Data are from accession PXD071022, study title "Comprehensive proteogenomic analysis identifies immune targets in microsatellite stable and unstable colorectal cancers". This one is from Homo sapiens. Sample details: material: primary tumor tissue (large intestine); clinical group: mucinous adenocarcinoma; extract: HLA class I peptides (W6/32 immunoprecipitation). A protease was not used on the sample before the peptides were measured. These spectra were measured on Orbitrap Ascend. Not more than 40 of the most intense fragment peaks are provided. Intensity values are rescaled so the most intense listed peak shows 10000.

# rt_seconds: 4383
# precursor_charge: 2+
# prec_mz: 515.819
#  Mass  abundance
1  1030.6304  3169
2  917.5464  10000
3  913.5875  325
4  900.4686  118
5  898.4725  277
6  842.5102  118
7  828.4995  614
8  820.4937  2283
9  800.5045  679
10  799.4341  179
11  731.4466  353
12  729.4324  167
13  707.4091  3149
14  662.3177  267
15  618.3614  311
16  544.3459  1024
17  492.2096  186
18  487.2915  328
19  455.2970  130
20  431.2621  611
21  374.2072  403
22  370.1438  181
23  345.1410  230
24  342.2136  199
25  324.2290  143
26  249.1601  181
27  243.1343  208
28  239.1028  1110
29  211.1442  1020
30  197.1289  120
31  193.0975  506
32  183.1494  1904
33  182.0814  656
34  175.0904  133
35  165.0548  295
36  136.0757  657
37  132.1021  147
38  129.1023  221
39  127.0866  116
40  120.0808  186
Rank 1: IPLYLKGGVA (prob. 0.99)
PTMs: none; Calculated mass: 1029.6223 Da; Intensity explained: 76%; Source protein: Cytochrome c oxidase subunit 7A2, mitochondrial (COX7A2, P14406); Order taken from the database: K6-G8, V9-A10
Fragment annotation:
m/z 136.08: imm Y
m/z 183.15: a2
m/z 211.14: b2
m/z 324.23: b3
m/z 342.21: internal KGGV
m/z 374.21: internal PLY
m/z 431.26: y5
m/z 487.29: b4
m/z 544.35: y6
m/z 707.41: y7
m/z 820.49: y8
m/z 842.51: b8
m/z 917.55: y9
m/z 1030.63: precursor